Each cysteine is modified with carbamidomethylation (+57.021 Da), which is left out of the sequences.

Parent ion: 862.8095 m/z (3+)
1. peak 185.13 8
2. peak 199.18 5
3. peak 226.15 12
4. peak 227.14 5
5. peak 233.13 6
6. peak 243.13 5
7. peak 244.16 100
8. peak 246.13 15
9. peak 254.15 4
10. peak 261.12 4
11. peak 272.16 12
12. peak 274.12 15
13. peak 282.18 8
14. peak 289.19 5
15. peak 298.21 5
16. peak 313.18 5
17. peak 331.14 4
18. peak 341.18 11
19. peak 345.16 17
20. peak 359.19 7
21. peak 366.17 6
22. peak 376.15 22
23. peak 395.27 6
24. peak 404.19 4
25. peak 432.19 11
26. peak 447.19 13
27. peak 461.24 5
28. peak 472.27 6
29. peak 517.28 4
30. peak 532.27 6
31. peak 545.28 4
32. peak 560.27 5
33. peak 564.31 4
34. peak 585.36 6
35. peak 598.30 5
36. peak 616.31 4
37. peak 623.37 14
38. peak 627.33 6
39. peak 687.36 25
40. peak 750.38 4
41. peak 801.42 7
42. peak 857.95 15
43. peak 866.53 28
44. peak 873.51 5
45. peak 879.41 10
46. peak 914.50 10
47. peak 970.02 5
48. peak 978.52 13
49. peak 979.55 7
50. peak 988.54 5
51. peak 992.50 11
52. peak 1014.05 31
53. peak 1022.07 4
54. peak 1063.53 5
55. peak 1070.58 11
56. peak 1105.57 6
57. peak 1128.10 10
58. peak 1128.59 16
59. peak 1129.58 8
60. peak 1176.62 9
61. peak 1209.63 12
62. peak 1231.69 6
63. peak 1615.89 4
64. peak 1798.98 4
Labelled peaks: 244.16 y2 +PK | 359.19 y3 +D | 472.27 y4 +I | 585.36 y5 +I | 866.53 y8 +PAI | 1231.69 y11 +DHI | 1615.89 y15 | 272.16 b3 +TGL | 432.19 b4 +C | 545.28 b5 +L | 616.31 b6 +A | 226.15 y2-H2O | 227.14 y2-NH3 | 341.18 y3-H2O | 254.15 b3-H2O | 598.30 b6-H2O | 404.19 a4 | 517.28 a5 | 282.18 int. IPA | 298.21 int. LAL | 331.14 int. GLC | 345.16 int. CLA | 366.17 int. IDH | 395.27 int. IPAI | 623.37 int. PAIIID
First choice: TGLCLALLEEAAIDHIPAIIIDPK (confidence 0.90)
Modified residues: only the fixed ones | Theoretical neutral mass: 2585.4139 Da | Bonds covered: 11 of 23 | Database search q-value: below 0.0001 | Species: Nitrospira moscoviensis | Measured neutral mass: 2585.407 Da | Order not fixed by the main ion series: T1-L3, L7-E9, E10-I13, D14-I16, P17-I19, P23-K24

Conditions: Sample: Nitrospira moscoviensis. Protein digestion was performed with trypsin. Recorded on Q Exactive.